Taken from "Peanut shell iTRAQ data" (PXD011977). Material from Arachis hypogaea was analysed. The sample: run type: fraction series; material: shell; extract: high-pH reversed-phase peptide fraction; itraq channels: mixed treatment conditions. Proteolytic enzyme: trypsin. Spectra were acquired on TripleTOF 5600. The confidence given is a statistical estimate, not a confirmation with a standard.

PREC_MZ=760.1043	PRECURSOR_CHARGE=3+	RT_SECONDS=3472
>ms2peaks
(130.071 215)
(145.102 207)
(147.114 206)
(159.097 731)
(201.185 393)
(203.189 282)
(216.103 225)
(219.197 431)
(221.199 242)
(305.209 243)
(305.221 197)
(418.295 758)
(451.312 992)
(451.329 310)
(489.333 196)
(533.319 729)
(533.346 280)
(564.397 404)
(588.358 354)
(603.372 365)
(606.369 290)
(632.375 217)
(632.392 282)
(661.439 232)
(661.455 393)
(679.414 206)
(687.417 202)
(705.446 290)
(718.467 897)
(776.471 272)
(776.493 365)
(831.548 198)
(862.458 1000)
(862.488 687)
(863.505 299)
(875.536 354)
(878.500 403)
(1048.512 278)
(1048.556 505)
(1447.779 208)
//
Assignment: (itraq8)-LDVTEWLTNALGPLK(itraq8)
Estimated confidence: very strong, 99%
Modified residues: an iTRAQ 8-plex tag on the N-terminus and an iTRAQ 8-plex tag on K15; Elemental formula: C91[13C]14H172N24[15N]2O29; Cleavages seen: 10 of 14; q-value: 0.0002; Order taken from the database: T4-E5, L7-A10
Annotation:
451.312,y1
718.467,y4
418.295,b1
533.319,b2
862.488,b5
1048.556,b6
564.397,y2
661.455,y3
632.392,b3
305.209,cleaved tag
1447.779,b10
831.548,y5